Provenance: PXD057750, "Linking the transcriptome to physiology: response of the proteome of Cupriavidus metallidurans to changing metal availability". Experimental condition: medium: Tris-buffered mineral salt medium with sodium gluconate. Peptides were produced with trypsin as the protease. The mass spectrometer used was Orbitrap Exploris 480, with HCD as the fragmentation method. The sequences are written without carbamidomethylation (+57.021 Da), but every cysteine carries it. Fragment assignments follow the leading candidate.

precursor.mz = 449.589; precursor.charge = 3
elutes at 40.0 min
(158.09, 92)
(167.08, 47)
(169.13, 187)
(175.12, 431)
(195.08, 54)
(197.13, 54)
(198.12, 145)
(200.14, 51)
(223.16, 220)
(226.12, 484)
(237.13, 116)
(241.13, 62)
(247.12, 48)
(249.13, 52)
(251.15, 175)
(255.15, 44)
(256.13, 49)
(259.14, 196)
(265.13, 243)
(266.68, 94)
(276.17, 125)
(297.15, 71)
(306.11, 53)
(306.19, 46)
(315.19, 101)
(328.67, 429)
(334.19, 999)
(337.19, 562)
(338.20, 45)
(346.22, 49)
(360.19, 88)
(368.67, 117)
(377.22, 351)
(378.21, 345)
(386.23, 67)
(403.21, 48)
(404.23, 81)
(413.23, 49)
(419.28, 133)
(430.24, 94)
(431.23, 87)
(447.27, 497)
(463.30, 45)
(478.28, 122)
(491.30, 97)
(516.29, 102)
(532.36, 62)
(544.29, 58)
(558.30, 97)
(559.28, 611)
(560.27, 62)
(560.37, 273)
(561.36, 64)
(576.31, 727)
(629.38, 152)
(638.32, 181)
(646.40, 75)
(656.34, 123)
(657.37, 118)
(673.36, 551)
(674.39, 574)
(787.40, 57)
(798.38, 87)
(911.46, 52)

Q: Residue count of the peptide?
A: Number of residues: 12.

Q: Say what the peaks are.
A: 334.19 -> b3 | 576.31 -> y5 | 559.28 -> y5-NH3 | 674.39 -> b6 | 337.19 -> y6 2+ | 673.36 -> y6 | 447.27 -> b4 | 226.12 -> int PQ | 175.12 -> y1 | 328.67 -> y6-NH3 2+ | 377.22 -> y3 | 223.16 -> int HI-CO | 259.14 -> y2-NH3 | 169.13 -> a2 | 251.15 -> int HI | 198.12 -> int PQ-CO | 419.28 -> a4 | 276.17 -> y2 | 656.34 -> y6-NH3 | 478.28 -> int HILN | 657.37 -> b6-NH3 | 237.13 -> int VH | 558.30 -> y5-H2O | 430.24 -> y4-H2O | 158.09 -> y1-NH3 | 360.19 -> y3-NH3 | 646.40 -> a6 | 297.15 -> int PQA | 386.23 -> b7 2+ | 787.40 -> y7 | 197.13 -> b2 | 306.19 -> a3 | 463.30 -> int VHIL

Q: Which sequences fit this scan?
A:
1) PVHILNPQATTR (99%)